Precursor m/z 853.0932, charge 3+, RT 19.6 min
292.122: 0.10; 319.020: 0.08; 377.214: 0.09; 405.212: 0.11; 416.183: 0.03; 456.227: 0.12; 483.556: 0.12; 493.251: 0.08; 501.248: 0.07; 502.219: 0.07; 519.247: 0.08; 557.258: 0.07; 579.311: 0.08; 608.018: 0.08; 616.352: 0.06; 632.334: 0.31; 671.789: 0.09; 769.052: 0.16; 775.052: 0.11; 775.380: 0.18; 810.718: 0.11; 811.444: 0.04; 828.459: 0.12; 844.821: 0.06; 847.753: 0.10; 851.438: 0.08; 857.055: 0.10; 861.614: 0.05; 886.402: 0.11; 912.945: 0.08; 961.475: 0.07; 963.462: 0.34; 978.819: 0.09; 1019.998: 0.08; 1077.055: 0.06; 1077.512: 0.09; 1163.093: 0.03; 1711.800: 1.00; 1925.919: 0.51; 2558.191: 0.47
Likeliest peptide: SFGLNITLPYEQTSNHVVAHSDK [90%]
Mods: none
Calculated mass: 2556.2609 Da
Precursor error: -1.2 ppm
Explained intensity: 59%
Protein's organism: Akkermansia muciniphila
Measured neutral mass: 2556.258 Da
Residues whose order the peaks leave open: S1-F2, P9-V18, A19-K23
Peak labels: b3 (292.122), a4 (377.214), b4 (405.212), b5-H2O (501.248), b5-NH3 (502.219), b5 (519.247), y5 (557.258), b6 (632.334), y21³⁺ (775.052), y21³⁺ 13C (775.380), b8-H2O (828.459), y16²⁺ (912.945), y17²⁺ (963.462), y18²⁺ (1019.998), y19²⁺ (1077.055), y15 (1711.800), y17 (1925.919)

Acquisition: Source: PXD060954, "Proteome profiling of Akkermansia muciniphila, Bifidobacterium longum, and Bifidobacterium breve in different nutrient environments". The sample was sourced from Akkermansia muciniphila ATCC BAA-835. The sample: strain: ATCC BAA-835; treatment: monoculture; medium: BHI base medium; material: cell pellet; time: 24 h. Cleaved with trypsin. For these measurements the instrument was timsTOF Pro.